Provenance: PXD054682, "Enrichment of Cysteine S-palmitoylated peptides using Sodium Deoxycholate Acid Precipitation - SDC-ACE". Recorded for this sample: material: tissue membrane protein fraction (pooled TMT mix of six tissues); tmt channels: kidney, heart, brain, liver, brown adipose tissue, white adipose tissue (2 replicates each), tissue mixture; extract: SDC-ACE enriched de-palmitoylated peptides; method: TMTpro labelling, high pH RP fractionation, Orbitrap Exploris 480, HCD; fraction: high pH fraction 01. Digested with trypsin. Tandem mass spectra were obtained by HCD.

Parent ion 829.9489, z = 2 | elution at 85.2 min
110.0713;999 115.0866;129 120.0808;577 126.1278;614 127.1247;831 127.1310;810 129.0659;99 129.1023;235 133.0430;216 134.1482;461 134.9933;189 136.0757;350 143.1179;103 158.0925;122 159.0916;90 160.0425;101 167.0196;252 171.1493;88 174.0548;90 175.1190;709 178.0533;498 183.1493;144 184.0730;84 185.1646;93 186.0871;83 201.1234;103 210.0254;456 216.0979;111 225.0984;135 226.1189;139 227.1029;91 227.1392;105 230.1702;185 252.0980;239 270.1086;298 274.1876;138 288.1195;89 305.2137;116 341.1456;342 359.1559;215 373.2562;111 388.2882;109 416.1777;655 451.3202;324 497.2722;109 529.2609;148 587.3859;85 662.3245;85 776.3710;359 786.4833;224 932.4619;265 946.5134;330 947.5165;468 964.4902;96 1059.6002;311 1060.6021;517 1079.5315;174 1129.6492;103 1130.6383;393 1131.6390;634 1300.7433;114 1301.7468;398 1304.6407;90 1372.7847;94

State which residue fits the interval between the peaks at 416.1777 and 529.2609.
Gap: 113.0832 | Match: leucine or isoleucine (L/I) | Residue mass: 113.0841

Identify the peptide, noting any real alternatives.
1) [+42.0106]-ASSAGLALC[+57.0215]AQTLVVR	0.99

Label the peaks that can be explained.
133.0430 Imm-C(cam), 158.0925 y1-NH3, 175.1190 y1, 216.0979 int SAG, 270.1086 b3-H2O, 274.1876 y2, 288.1195 b3, 341.1456 b4-H2O, 359.1559 b4, 373.2562 y3, 416.1777 b5, 529.2609 b6, 587.3859 y5, 786.4833 y7, 946.5134 y8, 1059.6002 y9, 1130.6383 y10, 1300.7433 y12

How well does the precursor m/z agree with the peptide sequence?
The calculated m/z equals 829.9483; accordingly, the error equals +0.7 ppm.